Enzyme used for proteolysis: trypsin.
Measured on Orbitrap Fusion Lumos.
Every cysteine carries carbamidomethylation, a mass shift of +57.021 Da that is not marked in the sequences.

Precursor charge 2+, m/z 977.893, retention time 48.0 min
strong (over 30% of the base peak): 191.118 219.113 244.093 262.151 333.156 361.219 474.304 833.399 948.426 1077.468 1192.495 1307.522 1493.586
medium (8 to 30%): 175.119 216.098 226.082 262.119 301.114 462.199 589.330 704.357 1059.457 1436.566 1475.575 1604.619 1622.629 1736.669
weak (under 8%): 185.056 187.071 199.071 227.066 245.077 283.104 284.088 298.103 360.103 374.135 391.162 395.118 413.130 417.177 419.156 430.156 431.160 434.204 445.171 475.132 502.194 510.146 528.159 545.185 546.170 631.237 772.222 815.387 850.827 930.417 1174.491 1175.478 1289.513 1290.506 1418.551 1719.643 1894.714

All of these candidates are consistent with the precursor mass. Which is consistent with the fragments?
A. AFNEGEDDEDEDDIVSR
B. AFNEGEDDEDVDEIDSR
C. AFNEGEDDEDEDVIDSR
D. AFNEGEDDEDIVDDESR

Best fit: A

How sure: very high, 99%
Annotated peaks: {"y1 +R": 175.119, "y2 +S": 262.151, "y3 +V": 361.219, "y4 +I": 474.304, "y5 +D": 589.330, "y6 +D": 704.357, "y7 +E": 833.399, "y8 +D": 948.426, "y9 +E": 1077.468, "y10 +D": 1192.495, "y11 +D": 1307.522, "y12 +E": 1436.566, "y13 +G": 1493.586, "y14 +E": 1622.629, "y15 +N": 1736.669, "b2 +AF": 219.113, "b3 +N": 333.156, "b4 +E": 462.199, "y7-H2O": 815.387, "y8-H2O": 930.417, "y9-H2O": 1059.457, "y10-H2O": 1174.491, "y10-NH3": 1175.478, "y11-H2O": 1289.513, "y11-NH3": 1290.506, "y12-H2O": 1418.551, "y13-H2O": 1475.575, "y14-H2O": 1604.619, "y15-NH3": 1719.643, "b4-NH3": 445.171, "b5-NH3": 502.194, "b6-NH3": 631.237, "a2": 191.118, "a4": 434.204, "int EG": 187.071, "int NE-CO": 216.098, "int NE-H2O": 226.082, "int ED-H2O": 227.066, "int NE": 244.093, "int ED": 245.077, "int FN": 262.119, "int NEG-H2O": 283.104, "int NEG": 301.114, "int EDD": 360.103, "int FNE": 391.162, "int NEGE": 430.156, "int DDED": 475.132}